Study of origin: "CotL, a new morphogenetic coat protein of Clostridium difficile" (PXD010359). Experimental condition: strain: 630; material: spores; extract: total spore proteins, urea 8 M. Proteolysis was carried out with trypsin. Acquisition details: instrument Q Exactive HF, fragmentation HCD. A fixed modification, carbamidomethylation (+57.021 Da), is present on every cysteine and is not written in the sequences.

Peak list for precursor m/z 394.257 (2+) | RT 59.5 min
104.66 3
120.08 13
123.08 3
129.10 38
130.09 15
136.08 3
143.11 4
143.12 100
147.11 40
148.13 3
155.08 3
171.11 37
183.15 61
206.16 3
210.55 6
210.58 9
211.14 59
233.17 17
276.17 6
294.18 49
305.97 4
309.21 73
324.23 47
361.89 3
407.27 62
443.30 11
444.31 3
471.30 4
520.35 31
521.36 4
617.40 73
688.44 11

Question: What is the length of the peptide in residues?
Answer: Peptide length = 7 residues.

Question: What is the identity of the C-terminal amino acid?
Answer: The residue is lysine (K).

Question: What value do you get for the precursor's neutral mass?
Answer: The expression (m/z − 1.00728) × 2 evaluates to 786.499 Da.

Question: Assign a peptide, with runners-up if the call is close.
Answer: VAPILFK (confidence 99%)

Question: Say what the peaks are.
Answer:
immonium F 120.08
y1-18 129.10
y1-17 130.09
a2 143.12
y1 147.11
b2 171.11
int(PI-28) 183.15
int(PI) 211.14
y2-18 276.17
y2 294.18
y5^2 309.21
int(PIL) 324.23
y3 407.27
int(PILF) 471.30
y4 520.35
y5 617.40
y6 688.44

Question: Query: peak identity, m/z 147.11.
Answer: m/z 147.11 is labelled y1, which refers to the last residue (K), charge 1+.